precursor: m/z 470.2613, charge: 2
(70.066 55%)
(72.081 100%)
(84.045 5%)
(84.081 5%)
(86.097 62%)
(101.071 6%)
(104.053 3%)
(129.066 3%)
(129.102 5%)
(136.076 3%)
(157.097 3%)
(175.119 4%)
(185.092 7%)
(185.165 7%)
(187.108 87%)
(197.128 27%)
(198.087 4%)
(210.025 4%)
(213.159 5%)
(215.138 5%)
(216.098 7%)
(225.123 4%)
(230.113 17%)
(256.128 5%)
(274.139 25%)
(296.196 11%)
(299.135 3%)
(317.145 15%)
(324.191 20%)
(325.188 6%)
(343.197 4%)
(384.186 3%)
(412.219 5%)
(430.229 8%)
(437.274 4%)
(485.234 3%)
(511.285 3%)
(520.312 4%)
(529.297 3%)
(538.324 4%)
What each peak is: none
First choice: no confident match

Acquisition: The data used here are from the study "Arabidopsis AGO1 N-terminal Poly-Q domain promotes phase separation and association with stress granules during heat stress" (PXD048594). The sample under study is from Arabidopsis thaliana. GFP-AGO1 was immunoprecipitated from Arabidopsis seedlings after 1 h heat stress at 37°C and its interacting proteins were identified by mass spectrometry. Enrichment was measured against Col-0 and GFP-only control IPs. Conditions of this sample: material: seedlings, GFP immunoprecipitate. The proteins had been digested by trypsin. The data come from Q Exactive Plus.